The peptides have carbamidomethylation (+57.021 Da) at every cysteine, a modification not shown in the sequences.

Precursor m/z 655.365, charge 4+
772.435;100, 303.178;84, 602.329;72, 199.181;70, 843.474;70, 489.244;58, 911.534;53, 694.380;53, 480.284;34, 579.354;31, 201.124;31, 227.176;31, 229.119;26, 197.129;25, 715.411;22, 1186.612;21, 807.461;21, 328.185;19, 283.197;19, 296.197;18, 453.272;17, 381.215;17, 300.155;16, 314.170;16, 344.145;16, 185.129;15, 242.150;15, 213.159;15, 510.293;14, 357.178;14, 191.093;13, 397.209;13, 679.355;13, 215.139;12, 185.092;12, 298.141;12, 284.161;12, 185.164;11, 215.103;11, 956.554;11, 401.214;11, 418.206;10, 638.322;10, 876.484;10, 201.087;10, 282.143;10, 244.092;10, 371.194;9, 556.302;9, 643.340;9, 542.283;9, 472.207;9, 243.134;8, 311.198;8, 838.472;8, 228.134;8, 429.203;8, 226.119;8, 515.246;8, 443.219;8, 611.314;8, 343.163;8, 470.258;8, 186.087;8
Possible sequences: {"LIPSPVVVDISAGALDDLAGLLADQR": "fairly confident, 90%"}
Mods: none; Formula: C116H196N30O38; Theoretical neutral mass: 2617.4327 Da; Explained intensity: 67%; Bond coverage: 10 of 25; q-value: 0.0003; Protein match: Glycerol-1-phosphate dehydrogenase (NAD(P)+) (egsA, A0ABY3YUK8); Location: 7-32; Organism: Streptomyces rimosus; Precursor neutral mass: 2617.431 Da; Residues the ladder does not order: P3-L15, Q25-R26
Annotated peaks: int. PS 185.092, int. AL 185.129, int. PV 197.129, a2 199.181, int. IS 201.124, int. VD 215.103, b2 227.176, int. DI 229.119, int. GAL 242.150, int. DQ 244.092, int. SPV 284.161, int. PVV 296.197, int. ALD 300.155, y2 303.178, int. VVD 314.170, int. VDI 328.185, int. LDD 344.145, int. GALD 357.178, int. PSPV 381.215, y3 418.206, int. PSPVV 480.284, y4 489.244, int. PVVVD 510.293, int. PSPVVV 579.354, y5 602.329, y6 715.411, y7 772.435, y8 843.474, y9 956.554, y11 1186.612

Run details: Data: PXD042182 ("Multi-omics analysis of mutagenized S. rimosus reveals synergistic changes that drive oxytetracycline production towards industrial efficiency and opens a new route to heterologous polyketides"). Origin (species): Streptomyces rimosus subsp. rimosus. The sample: material: cells. The proteins had been digested by trypsin. Which instrument? Q Exactive HF. Fragment peaks have been charge-reduced to 1+ wherever their charge could be determined.